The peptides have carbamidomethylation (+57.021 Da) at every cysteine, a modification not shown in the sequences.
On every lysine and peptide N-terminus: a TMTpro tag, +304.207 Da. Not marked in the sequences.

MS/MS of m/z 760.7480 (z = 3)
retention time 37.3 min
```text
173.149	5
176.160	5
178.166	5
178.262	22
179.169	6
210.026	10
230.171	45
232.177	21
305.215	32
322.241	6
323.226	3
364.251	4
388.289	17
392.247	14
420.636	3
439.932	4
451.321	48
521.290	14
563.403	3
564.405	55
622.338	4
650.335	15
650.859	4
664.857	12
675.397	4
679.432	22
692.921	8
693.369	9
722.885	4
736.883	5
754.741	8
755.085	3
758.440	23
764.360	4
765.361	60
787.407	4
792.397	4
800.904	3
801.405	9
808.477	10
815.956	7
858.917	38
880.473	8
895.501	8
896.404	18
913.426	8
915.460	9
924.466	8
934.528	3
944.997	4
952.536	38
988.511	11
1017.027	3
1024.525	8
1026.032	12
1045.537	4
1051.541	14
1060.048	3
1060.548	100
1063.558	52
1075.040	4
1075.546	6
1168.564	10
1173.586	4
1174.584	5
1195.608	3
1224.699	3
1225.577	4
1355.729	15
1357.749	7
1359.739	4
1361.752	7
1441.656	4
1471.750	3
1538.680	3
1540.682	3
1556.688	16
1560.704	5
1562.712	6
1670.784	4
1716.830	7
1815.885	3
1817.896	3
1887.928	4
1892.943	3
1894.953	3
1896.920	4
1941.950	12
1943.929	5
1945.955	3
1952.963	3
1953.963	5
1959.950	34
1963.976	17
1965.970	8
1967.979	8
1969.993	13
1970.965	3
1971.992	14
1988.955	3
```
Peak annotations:
  305.215 intact tag
  364.251 a1
  392.247 b1
  451.321 y1
  521.290 b2
  564.405 y2
  622.338 a3
  650.335 b3
  664.857 b6++
  679.432 y3
  692.921 y7++
  693.369 b7++
  736.883 b8++
  754.741 precursor-H2O+++
  758.440 y8++
  765.361 b4
  792.397 b9-H2O++
  801.405 b9++
  808.477 y4
  815.956 y9++
  858.917 b10++
  880.473 y10++
  895.501 y5
  896.404 b5
  915.460 b11++
  934.528 y6-H2O
  944.997 y11++
  952.536 y6
  1716.830 b10
ID: SEEDMKGSEDLK
Certainty: 0.99
Modifications: only the fixed ones
Theoretical neutral mass: 2279.2137 Da
Error: +3.7 ppm
Matched intensity: 43%
Backbone bonds with an ion: 11 of 11
Residues whose order the peaks leave open: none

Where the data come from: The sample was sourced from Mus musculus. The sample: material: heart. Digestion: trypsin. Data were collected with HCD fragmentation on Orbitrap Fusion Lumos.